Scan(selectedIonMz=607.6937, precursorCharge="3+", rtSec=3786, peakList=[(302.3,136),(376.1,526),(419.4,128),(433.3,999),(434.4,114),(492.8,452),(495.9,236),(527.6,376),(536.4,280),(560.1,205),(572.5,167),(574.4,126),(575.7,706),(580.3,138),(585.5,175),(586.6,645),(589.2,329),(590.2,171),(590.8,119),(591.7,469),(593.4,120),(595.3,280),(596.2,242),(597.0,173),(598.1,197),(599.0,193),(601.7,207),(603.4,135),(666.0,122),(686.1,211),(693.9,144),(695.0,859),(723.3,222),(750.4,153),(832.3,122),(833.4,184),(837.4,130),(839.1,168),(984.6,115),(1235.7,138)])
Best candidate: [TMT6plex]-TQVAGGQLSFK[Acetyl]GK[TMT6plex] 99%
Modifications: a TMT 6/10/11-plex tag on the N-terminus, acetylation on K11 and a TMT 6/10/11-plex tag on K13 | Chemical formula: C76[13C]8H139N19[15N]2O23 | Explained intensity: 48% | Cleavages seen: 5 of 12 | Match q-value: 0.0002 | Source protein: Ran GTPase-activating protein 1 (RANGAP1, P46060) | Species: Homo sapiens | Order not shown by the fragments: T1-L8
What each peak is: {"y3^2+": 302.3, "y1": 376.1, "y5^2+": 419.4, "y2": 433.3, "y2 isotope": 434.4, "b8^2+": 492.8, "b9-H2O^2+": 527.6, "b9^2+": 536.4, "prec-H2O^3+": 601.7, "y3": 603.4, "b5 or b11-H2O^2+": 686.1, "b11^2+": 695.0, "b12^2+": 723.3, "y4": 750.4, "y5": 837.4, "b8": 984.6}

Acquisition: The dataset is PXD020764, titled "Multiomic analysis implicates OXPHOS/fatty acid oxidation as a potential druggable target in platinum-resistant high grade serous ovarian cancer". The sample comes from Homo sapiens. Sample details: material: cells; health: high grade serous ovarian cancer; extract: acetyl-lysine peptide enrichment (acetylome); multiplexed conditions: cell line pairs (platinum-sensitive and resistant), carboplatin 8 h, 24 h or vehicle, plus bridge channel. The protease here was trypsin. Spectra from Orbitrap Fusion, fragmentation method CID. Fragment tolerance: 0.5 m/z.